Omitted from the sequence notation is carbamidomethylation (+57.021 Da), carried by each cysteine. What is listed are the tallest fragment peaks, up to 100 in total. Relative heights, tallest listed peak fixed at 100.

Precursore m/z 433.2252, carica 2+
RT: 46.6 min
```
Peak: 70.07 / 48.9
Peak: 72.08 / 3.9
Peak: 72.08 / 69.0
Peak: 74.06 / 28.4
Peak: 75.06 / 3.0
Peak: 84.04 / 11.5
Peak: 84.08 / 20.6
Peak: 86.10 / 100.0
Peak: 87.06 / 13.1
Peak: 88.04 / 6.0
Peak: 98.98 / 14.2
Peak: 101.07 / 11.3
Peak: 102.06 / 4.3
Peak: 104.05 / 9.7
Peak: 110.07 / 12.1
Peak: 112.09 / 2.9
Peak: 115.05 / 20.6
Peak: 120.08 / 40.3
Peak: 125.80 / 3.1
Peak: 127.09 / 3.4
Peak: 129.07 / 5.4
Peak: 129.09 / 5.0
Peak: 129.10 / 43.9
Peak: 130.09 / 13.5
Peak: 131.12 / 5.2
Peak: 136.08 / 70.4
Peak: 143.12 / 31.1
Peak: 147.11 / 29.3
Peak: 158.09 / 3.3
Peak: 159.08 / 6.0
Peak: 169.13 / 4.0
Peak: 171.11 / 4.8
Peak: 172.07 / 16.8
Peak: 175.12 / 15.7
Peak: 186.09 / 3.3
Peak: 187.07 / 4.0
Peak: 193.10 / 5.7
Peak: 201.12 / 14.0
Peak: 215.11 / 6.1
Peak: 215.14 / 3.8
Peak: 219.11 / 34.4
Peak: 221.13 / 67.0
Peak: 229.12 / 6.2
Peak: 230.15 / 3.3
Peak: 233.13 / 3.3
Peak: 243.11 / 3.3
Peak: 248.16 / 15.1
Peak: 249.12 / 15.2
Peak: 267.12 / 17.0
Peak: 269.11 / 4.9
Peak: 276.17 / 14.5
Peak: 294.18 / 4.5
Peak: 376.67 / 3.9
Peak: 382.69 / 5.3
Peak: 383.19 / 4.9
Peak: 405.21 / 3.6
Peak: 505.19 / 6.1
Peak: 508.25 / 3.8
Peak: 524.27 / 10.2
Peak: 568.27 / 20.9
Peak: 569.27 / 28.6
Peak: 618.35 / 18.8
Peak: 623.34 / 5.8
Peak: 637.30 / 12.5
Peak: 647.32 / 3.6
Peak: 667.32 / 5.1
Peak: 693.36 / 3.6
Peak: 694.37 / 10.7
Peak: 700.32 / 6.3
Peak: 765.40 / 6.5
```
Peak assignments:
- y1 +K, 147.11
- y2 +F, 294.18
- y4 +ET, 524.27
- y5 +V, 623.34
- y6 +A, 694.37
- b2 +GG, 115.05
- b3 +G, 172.07
- b4 +A, 243.11
- y1-H2O, 129.10
- y1-NH3, 130.09
- a2, 87.06
- a4, 215.11
- GGA internal, 186.09
- imm V, 72.08
- imm T, 74.06
- imm E-H2O, 84.04
- imm K-NH3, 84.08
- imm E, 102.06
- imm F, 120.08
Top hit: GGGAVETFK
Confidence: 99%
Lower-ranked matches: none in contention
Modified residues: none
Molecular formula: C38H60N10O13
Theoretical neutral mass: 864.4341 Da
Backbone bonds with an ion: 6 of 8
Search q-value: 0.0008
Source protein: Mitochondrial carrier protein (THAPSDRAFT_25808, B8CG34)
Residues: 119-127
Neutral mass: 864.436 Da
Residues whose order the peaks leave open: E6-T7

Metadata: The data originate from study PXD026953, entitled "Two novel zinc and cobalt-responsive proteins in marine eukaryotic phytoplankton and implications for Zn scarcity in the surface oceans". Experimental condition: organism: Thalassiosira pseudonana; strain: CCMP1335; material: whole cells; treatment: zinc added (no cobalt); time: log phase; medium: EDTA-buffered trace metal seawater medium. Protease used: trypsin. Acquisition instrument: Q Exactive.